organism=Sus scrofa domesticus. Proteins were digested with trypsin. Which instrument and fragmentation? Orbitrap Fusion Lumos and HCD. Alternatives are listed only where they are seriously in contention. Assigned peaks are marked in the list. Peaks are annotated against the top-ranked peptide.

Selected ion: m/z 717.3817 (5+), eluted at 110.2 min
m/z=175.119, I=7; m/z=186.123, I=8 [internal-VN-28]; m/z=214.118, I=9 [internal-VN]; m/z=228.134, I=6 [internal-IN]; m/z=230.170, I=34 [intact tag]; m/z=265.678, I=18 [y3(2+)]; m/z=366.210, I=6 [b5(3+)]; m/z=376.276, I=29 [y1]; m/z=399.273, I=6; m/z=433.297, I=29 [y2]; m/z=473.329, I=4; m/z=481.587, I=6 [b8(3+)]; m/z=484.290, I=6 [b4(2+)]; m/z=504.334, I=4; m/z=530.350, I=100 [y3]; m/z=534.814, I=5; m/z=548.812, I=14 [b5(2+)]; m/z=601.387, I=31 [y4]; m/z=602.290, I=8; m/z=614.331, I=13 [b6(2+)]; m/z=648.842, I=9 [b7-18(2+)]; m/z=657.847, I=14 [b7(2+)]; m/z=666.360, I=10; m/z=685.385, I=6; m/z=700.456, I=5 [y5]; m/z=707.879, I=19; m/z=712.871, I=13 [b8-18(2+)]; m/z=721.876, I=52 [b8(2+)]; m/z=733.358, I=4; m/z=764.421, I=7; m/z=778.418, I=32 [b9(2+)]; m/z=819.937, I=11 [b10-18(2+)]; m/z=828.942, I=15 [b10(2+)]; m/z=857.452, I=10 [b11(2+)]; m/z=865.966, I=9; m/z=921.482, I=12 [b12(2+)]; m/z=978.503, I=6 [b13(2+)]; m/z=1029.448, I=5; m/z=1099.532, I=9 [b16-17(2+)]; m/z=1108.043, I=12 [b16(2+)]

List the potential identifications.
(+229.16)-NHK(+229.16)EEMSQLTGQNSGDVNVEINVAPGK(+229.16), probability 0.99